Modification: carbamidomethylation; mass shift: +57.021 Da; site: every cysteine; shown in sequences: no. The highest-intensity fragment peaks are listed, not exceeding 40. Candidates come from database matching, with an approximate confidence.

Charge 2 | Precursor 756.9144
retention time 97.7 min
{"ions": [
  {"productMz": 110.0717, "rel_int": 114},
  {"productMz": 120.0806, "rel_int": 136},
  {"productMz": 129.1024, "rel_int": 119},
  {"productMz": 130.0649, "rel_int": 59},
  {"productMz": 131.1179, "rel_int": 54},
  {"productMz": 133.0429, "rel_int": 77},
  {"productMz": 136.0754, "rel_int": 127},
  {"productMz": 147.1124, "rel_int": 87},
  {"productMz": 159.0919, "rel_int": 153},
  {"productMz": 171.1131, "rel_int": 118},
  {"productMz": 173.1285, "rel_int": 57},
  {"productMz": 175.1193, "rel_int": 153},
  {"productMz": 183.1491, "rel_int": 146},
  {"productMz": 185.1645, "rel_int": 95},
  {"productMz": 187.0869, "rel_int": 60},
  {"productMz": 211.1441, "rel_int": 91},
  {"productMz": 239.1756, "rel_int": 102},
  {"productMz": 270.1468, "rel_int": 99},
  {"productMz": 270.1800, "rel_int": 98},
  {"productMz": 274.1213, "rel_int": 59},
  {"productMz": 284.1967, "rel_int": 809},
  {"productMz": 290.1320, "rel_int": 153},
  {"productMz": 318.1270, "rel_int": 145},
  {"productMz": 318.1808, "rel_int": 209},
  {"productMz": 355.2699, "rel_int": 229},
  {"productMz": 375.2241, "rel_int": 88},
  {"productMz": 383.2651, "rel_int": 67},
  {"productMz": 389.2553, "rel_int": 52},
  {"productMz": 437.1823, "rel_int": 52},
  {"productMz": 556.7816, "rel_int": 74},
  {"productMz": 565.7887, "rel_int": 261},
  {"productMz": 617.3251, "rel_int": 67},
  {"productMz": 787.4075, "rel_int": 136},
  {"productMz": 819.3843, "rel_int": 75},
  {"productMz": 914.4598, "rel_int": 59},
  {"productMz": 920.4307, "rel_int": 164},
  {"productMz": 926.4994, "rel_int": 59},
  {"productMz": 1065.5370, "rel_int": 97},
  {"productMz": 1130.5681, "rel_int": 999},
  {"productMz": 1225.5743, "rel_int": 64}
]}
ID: LGLVPLTSDEVVDR
Assignment confidence: confident
Calculated monoisotopic mass: 1511.8195 Da | Mass error: -3.5 ppm | Explained intensity: 57% | Bonds covered: 7 of 13 | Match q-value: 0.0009 | From protein: DNA-directed RNA polymerase II subunit RPB3 (NEMVEDRAFT_v1g190101, A7SI64) | Protein positions: 68-81
What each peak is:
175.1193 → y1
617.3251 → y5
819.3843 → y7
920.4307 → y8
1130.5681 → y10
565.7887 → y10^2+
171.1131 → b2
284.1967 → b3
383.2651 → b4
556.7816 → y10-H2O^2+
355.2699 → a4
183.1491 → internal PL-CO
211.1441 → internal PL
270.1800 → internal GLV

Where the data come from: The sample is from Nematostella vectensis. Peptides were produced with trypsin as the protease. Fragmentation was carried out by HCD, with Q Exactive as the instrument.